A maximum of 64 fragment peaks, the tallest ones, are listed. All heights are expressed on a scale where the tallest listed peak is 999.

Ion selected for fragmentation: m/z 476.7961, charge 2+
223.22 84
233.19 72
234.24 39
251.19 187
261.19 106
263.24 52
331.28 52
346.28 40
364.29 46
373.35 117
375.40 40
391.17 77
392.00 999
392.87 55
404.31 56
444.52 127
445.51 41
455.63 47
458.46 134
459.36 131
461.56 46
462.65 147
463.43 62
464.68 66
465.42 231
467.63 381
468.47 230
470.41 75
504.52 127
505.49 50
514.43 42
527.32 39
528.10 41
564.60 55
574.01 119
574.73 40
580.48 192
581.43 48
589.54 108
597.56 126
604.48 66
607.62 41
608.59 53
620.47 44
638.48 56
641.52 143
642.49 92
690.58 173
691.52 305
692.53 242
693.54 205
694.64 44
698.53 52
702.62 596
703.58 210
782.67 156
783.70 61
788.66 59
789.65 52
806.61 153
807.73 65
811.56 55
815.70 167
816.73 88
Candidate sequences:
  HLITDILK: 0.99
Chemical formula: C44H77N11O12 | Calculated mass: 951.5753 Da | Intensity explained: 36% | Bond coverage: 6 of 7 | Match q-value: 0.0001 | Measured neutral mass: 951.578 Da | Residues the ladder does not order: none
Assigned peaks:
223.22 84 a2
233.19 72 none
234.24 39 none
251.19 187 b2
261.19 106 none
263.24 52 none
331.28 52 none
346.28 40 b3-H2O
364.29 46 b3
373.35 117 y3
375.40 40 none
391.17 77 none
392.00 999 none
392.87 55 none
404.31 56 none
444.52 127 none
445.51 41 none
455.63 47 none
458.46 134 none
459.36 131 none
461.56 46 none
462.65 147 none
463.43 62 none
464.68 66 none
465.42 231 b4
467.63 381 parent-H2O^2
468.47 230 none
470.41 75 y4-H2O
504.52 127 none
505.49 50 none
514.43 42 none
527.32 39 none
528.10 41 none
564.60 55 none
574.01 119 none
574.73 40 none
580.48 192 b5
581.43 48 b5+i
589.54 108 y5
597.56 126 none
604.48 66 none
607.62 41 none
608.59 53 none
620.47 44 none
638.48 56 none
641.52 143 none
642.49 92 none
690.58 173 none
691.52 305 none
692.53 242 none
693.54 205 none
694.64 44 none
698.53 52 none
702.62 596 y6
703.58 210 y6+i
782.67 156 none
783.70 61 none
788.66 59 b7-H2O
789.65 52 none
806.61 153 b7
807.73 65 b7+i
811.56 55 none
815.70 167 y7
816.73 88 y7+i

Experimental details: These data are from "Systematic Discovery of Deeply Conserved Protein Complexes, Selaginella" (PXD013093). Sample organism: Selaginella moellendorffii. Conditions of this sample: run type: fraction series; material: green tissue; extract: native protein extract, size exclusion chromatography; fraction: SEC fraction 26. Protease used: trypsin. Which instrument? Orbitrap Fusion Lumos. Expect fragment mass errors of up to 0.5 m/z.